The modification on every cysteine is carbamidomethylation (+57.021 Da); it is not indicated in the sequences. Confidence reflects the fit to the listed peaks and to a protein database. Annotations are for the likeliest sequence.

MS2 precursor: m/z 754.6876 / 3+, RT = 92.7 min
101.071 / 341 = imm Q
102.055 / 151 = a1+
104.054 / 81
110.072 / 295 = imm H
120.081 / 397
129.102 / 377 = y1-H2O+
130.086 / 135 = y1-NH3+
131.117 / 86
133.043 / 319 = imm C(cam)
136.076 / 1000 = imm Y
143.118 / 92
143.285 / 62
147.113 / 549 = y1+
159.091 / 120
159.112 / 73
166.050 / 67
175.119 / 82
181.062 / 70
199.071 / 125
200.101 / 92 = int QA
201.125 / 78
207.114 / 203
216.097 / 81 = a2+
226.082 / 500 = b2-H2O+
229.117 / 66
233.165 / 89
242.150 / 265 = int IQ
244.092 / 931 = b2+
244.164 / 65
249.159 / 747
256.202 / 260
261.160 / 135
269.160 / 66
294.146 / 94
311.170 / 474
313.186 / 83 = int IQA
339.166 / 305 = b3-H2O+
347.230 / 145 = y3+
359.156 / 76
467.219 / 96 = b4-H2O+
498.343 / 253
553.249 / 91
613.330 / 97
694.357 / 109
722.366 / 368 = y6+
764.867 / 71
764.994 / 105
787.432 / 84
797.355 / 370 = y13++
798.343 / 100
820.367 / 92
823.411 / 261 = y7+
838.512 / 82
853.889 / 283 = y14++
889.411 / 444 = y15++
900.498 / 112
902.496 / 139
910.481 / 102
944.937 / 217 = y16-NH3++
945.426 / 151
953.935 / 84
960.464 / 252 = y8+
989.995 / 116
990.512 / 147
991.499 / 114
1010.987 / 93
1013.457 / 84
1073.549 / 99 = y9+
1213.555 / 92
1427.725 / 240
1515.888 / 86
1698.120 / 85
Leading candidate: ENIQALCECALHTPYDSLK [99%]
Calculated monoisotopic mass: 2261.0457 Da; Error: -2.1 ppm; Matched intensity: 56%; Backbone bonds with an ion: 10 of 18; Species: Mus musculus; Measured neutral mass: 2261.041 Da

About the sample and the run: Species sampled: Mus musculus. Conditions of this sample: strain: E14 embryonic stem cells; material: nuclear extract; genotype: endogenous N-terminal FLAG-HA-tagged Kat6b; treatment: FLAG affinity purification, bait KAT6B; extract: anti-FLAG pull-down eluate, in-gel trypsin digest. Digestion protease: trypsin. The instrument in this experiment was Orbitrap Fusion Lumos; ions were fragmented by HCD.